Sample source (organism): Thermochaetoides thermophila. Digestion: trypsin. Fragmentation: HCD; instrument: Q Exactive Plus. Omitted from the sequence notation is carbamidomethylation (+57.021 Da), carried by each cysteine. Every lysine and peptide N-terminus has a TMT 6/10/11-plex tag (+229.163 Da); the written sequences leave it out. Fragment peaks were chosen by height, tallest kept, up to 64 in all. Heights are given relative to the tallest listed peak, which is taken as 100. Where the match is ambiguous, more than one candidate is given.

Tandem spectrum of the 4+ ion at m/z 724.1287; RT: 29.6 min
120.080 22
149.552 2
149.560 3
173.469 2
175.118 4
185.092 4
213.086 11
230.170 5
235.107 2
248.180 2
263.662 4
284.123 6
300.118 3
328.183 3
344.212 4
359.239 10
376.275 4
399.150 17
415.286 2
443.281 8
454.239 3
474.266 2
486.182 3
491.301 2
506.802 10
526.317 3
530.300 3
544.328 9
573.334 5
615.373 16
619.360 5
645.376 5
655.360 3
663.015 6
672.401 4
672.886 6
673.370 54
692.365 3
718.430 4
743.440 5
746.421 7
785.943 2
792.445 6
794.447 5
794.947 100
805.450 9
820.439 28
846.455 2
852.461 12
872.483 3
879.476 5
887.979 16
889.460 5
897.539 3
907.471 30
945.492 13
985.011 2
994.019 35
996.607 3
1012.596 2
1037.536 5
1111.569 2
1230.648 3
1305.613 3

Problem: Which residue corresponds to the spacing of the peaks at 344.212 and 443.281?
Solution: The step is 99.069; valine (V) has residue mass 99.068 and matches it.

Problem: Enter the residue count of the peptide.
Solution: Length: 22 residues.

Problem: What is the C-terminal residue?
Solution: Arginine (R).

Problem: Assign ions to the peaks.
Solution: 120.080 = imm(F), 175.118 = y1, 185.092 = internal SP, 213.086 = internal PD, 230.170 = whole tag, 235.107 = internal FS, 284.123 = internal PDA, 300.118 = internal SPD, 328.183 = internal VDL, 344.212 = b1, 359.239 = y3, 399.150 = internal PDAD, 415.286 = a2, 443.281 = b2, 474.266 = y4, 526.317 = b3-H2O, 530.300 = y12 3+, 544.328 = b3, 573.334 = y5, 615.373 = y9 2+, 645.376 = a4, 655.360 = b4-H2O, 663.015 = y16 3+, 672.401 = y6, 672.886 = y10 2+, 673.370 = b4, 743.440 = y7, 746.421 = y11 2+, 785.943 = y12-H2O 2+, 792.445 = a5, 794.947 = y12 2+, 820.439 = b5, 846.455 = internal PFDKE, 852.461 = y13 2+, 872.483 = y8, 879.476 = a6, 887.979 = y14 2+, 889.460 = b6-H2O, 907.471 = b6, 945.492 = y15 2+, 985.011 = y16-H2O 2+, 994.019 = y16 2+, 1037.536 = y17 2+, 1305.613 = b10

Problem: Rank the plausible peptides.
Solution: NVTEFSPDADPFDKEAVVDLAR
Probability: 99%
Not ruled out: none close

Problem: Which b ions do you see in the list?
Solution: b1, b2, b3, b4, b5, b6 and b10.

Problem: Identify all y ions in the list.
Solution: y1, y3, y4, y5, y6, y7, y8, y9, y10, y11, y12, y13, y14, y15, y16 and y17.

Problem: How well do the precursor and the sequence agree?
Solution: Computed m/z 724.1301, giving -1.9 ppm error.